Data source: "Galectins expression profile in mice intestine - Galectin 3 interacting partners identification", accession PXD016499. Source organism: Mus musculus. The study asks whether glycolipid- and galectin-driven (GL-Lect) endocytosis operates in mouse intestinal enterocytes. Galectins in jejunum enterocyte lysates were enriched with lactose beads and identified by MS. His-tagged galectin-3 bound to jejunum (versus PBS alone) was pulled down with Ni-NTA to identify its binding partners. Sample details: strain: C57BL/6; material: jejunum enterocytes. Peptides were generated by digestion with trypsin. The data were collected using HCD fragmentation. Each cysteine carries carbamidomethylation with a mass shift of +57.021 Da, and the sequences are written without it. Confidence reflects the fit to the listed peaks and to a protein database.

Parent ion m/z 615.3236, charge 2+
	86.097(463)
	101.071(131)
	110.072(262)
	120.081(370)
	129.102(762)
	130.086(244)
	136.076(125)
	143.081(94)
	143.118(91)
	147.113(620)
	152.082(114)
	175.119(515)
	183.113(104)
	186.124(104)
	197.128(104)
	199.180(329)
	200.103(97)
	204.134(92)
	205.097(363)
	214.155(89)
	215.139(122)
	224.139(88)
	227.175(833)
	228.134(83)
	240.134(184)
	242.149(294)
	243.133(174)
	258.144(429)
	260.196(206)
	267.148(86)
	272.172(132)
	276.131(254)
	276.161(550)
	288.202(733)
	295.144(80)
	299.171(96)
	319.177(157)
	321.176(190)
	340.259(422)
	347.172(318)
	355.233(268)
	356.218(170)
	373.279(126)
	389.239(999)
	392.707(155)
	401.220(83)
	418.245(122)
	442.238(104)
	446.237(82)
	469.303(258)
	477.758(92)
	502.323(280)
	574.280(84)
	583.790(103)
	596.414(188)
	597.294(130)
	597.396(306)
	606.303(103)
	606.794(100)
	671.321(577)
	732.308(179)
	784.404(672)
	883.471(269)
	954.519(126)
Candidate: FGAAVLGNHTSR
Estimated probability: 99%
Chemical formula: C53H84N18O16
Mass error: +1.1 ppm
Explained intensity: 35%
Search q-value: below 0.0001
Protein: FK506-binding protein 15 (Fkbp15, Q6P9Q6)
Residues: 95-106
Species: Mus musculus
Precursor neutral mass: 1228.633 Da
Stretches of unproven order: F1-G2, G7-S11
Ions assigned:
imm. L/I: 86.097
imm. H: 110.072
imm. F: 120.081
y1: 175.119
internal-GAA: 200.103
b2: 205.097
internal-AAV: 242.149
b3: 276.131
internal-GAAV: 299.171
a4: 319.177
b4: 347.172
internal-AAVL: 355.233
y7^2: 392.707
a5: 418.245
y8^2: 442.238
b5: 446.237
y9^2: 477.758
y6: 671.321
y7: 784.404
y8: 883.471
y9: 954.519